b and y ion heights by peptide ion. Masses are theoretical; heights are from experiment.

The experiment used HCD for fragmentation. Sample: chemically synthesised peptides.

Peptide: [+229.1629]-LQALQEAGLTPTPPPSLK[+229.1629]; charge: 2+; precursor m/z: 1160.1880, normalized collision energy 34
```text
343.254, 0.080 b(1)
376.276, 0.140 y(1)
471.313, 0.120 b(2)
489.360, 0.040 y(2)
542.350, 0.150 b(3)
655.434, 0.180 b(4)
673.445, 0.140 y(4)
770.497, 0.240 y(5)
783.493, 0.140 b(5)
867.550, 1.000 y(6)
912.535, 0.220 b(6)
968.598, 0.030 y(7)
983.572, 0.170 b(7)
1040.594, 0.150 b(8)
1065.651, 0.230 y(8)
1153.678, 0.220 b(9)
1166.698, 0.100 y(9)
1254.725, 0.280 b(10)
1336.804, 0.060 y(11)
1407.841, 0.040 y(12)
1452.826, 0.130 b(12)
1536.883, 0.010 y(13)
```

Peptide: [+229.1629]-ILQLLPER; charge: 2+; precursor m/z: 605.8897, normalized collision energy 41
```text
175.119, 0.930 y(1)
304.162, 0.020 y(2)
343.254, 0.520 b(1)
401.214, 0.340 y(3)
456.338, 0.370 b(2)
514.298, 0.120 y(4)
584.397, 1.000 b(3)
627.382, 0.130 y(5)
697.481, 0.700 b(4)
755.441, 0.130 y(6)
810.565, 0.270 b(5)
868.525, 0.410 y(7)
```

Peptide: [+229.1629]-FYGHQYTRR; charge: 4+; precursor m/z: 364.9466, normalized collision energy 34
```text
166.114, 0.010 y(2)++
175.119, 0.360 y(1)
216.638, 0.020 y(3)++
287.488, 0.430 y(6)+++
298.169, 0.180 y(4)++
306.495, 0.050 y(7)+++
360.849, 0.020 y(8)+++
362.198, 0.710 y(5)++
367.695, 0.040 b(4)++
377.239, 1.000 b(1)
430.728, 0.400 y(6)++
431.724, 0.070 b(5)++
432.268, 0.020 y(3)
459.239, 0.390 y(7)++
540.302, 0.250 b(2)
540.770, 0.150 y(8)++
595.331, 0.030 y(4)
597.323, 0.420 b(3)
723.390, 0.020 y(5)
734.382, 0.030 b(4)
```

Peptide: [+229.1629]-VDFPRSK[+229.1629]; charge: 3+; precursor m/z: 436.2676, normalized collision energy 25
```text
329.239, 0.020 b(1)
358.734, 0.020 y(4)++
376.276, 0.040 y(1)
422.748, 0.050 b(5)++
432.269, 1.000 y(5)++
444.266, 0.570 b(2)
463.308, 0.080 y(2)
489.782, 0.010 y(6)++
591.334, 0.100 b(3)
```

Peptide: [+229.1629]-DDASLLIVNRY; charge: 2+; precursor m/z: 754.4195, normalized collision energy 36
```text
338.182, 0.040 y(2)
345.197, 0.180 b(1)
452.225, 0.050 y(3)
460.224, 0.480 b(2)
531.261, 0.120 b(3)
551.294, 0.070 y(4)
618.293, 0.260 b(4)
663.883, 0.120 b(10)++
664.378, 0.200 y(5)
731.377, 0.720 b(5)
777.462, 0.110 y(6)
844.461, 1.000 b(6)
890.546, 0.080 y(7)
957.545, 0.410 b(7)
977.578, 0.120 y(8)
1048.615, 0.540 y(9)
1056.614, 0.110 b(8)
1163.642, 0.290 y(10)
1170.657, 0.050 b(9)
```

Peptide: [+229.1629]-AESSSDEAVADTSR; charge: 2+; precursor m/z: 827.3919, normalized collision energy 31
```text
175.119, 0.160 y(1)
262.151, 0.050 y(2)
301.207, 0.160 b(1)
363.199, 1.000 y(3)
430.250, 0.290 b(2)
478.226, 0.060 y(4)
517.282, 0.080 b(3)
549.263, 0.070 y(5)
604.314, 0.080 b(4)
648.331, 0.030 y(6)
691.346, 0.050 b(5)
719.368, 0.170 y(7)
806.373, 0.650 b(6)
848.411, 0.500 y(8)
935.416, 0.180 b(7)
963.438, 0.020 y(9)
1006.453, 0.190 b(8)
1050.470, 0.060 y(10)
1105.521, 0.190 b(9)
1137.502, 0.070 y(11)
1176.558, 0.100 b(10)
1224.534, 0.200 y(12)
1291.585, 0.560 b(11)
1353.576, 0.120 y(13)
1392.633, 0.030 b(12)
1479.665, 0.050 b(13)
```

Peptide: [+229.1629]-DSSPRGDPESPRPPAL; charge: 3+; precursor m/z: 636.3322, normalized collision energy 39
```text
132.102, 0.020 y(1)
300.192, 0.060 y(3)
345.197, 0.140 b(1)
386.711, 0.060 b(5)++
397.245, 0.230 y(4)
415.222, 0.020 b(6)++
432.229, 0.050 b(2)
472.735, 1.000 b(7)++
482.267, 0.020 y(9)++
519.261, 0.130 b(3)
521.262, 0.010 b(8)++
568.291, 0.030 y(11)++
585.783, 0.060 b(9)++
629.299, 0.070 b(10)++
650.398, 0.060 y(6)
677.825, 0.010 b(11)++
694.868, 0.010 y(13)++
737.430, 0.100 y(7)
781.900, 0.060 y(15)++
866.473, 0.030 y(8)
944.464, 0.020 b(7)
963.526, 0.360 y(9)
```

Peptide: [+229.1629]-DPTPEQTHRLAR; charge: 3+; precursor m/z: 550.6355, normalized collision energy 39
```text
175.119, 0.280 y(1)
246.156, 0.020 y(2)
326.704, 0.040 y(5)++
345.197, 0.500 b(1)
359.240, 0.060 y(3)
377.228, 0.030 y(6)++
441.257, 0.250 y(7)++
442.250, 0.050 b(2)
543.298, 0.290 b(3)
554.305, 0.170 y(9)++
604.828, 0.030 y(10)++
646.333, 0.060 b(9)++
653.355, 1.000 y(11)++
702.875, 0.060 b(10)++
738.394, 0.100 b(11)++
753.448, 0.020 y(6)
769.393, 0.140 b(5)
897.452, 0.030 b(6)
998.499, 0.020 b(7)
```

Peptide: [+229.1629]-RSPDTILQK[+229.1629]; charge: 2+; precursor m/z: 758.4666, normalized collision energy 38
```text
376.276, 0.510 y(1)
386.271, 0.560 b(1)
473.303, 0.180 b(2)
504.334, 0.370 y(2)
506.803, 0.090 b(7)++
617.418, 0.270 y(3)
685.383, 1.000 b(4)
831.550, 0.640 y(5)
1043.630, 0.190 y(7)
1130.662, 0.280 y(8)
1140.657, 0.140 b(8)
```

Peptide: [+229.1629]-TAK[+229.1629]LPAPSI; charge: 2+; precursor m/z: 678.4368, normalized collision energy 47
```text
132.102, 0.026 y(1)
219.134, 0.321 y(2)
316.187, 0.628 y(3)
331.218, 0.487 b(1)
387.224, 0.051 y(4)
402.255, 0.500 b(2)
436.802, 1.000 b(4)++
484.277, 0.038 y(5)
485.328, 0.128 b(5)++
520.847, 0.154 b(6)++
597.361, 0.013 y(6)
759.513, 0.269 b(3)
872.597, 0.090 b(4)
969.650, 0.013 b(5)
```

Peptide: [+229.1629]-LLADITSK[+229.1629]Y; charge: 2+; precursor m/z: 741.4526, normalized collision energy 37
```text
182.081, 0.040 y(1)
343.254, 0.680 b(1)
456.338, 0.460 b(2)
527.375, 0.220 b(3)
539.339, 0.190 y(2)
626.371, 0.290 y(3)
642.402, 1.000 b(4)
650.916, 0.220 b(8)++
727.419, 0.390 y(4)
755.486, 0.310 b(5)
840.503, 0.550 y(5)
856.534, 0.200 b(6)
943.566, 0.100 b(7)
955.530, 0.290 y(6)
1026.567, 0.460 y(7)
1139.651, 0.530 y(8)
```

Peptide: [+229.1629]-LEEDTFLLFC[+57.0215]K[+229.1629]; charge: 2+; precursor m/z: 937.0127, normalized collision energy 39
```text
343.254, 1.000 b(1)
376.276, 0.680 y(1)
472.297, 0.450 b(2)
536.306, 0.480 y(2)
601.339, 0.200 b(3)
683.375, 0.590 y(3)
716.366, 0.850 b(4)
796.459, 0.350 y(4)
817.414, 0.540 b(5)
909.543, 0.180 y(5)
964.482, 0.700 b(6)
1056.611, 0.110 y(6)
1077.567, 0.640 b(7)
1157.659, 0.160 y(7)
1190.651, 0.280 b(8)
1272.686, 0.070 y(8)
1337.719, 0.060 b(9)
1401.729, 0.030 y(9)
1530.771, 0.060 y(10)
```

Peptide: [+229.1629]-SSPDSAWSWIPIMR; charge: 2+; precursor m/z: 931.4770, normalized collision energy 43
```text
175.119, 1.000 y(1)
306.159, 0.210 y(2)
317.202, 0.930 b(1)
404.234, 0.590 b(2)
419.243, 0.040 y(3)
516.296, 0.860 y(4)
616.314, 0.590 b(4)
629.380, 0.140 y(5)
703.346, 0.240 b(5)
773.380, 0.020 y(13)++
774.383, 0.450 b(6)
815.460, 0.080 y(6)
902.492, 0.130 y(7)
960.462, 0.160 b(7)
1047.495, 0.250 b(8)
1088.571, 0.070 y(8)
1159.608, 0.050 y(9)
1233.574, 0.040 b(9)
1246.640, 0.250 y(10)
1346.658, 0.010 b(10)
1361.667, 0.020 y(11)
1458.720, 0.030 y(12)
```

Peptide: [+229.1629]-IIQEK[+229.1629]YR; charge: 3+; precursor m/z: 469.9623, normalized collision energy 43
```text
175.119, 1.000 y(1)
338.182, 0.130 y(2)
343.254, 0.860 b(1)
348.224, 0.170 y(3)++
412.745, 0.020 y(4)++
456.338, 0.500 b(2)
476.774, 0.080 y(5)++
533.316, 0.250 y(6)++
535.852, 0.180 b(5)++
584.397, 0.200 b(3)
695.440, 0.030 y(3)
713.440, 0.170 b(4)
824.483, 0.030 y(4)
952.541, 0.040 y(5)
1065.625, 0.060 y(6)
```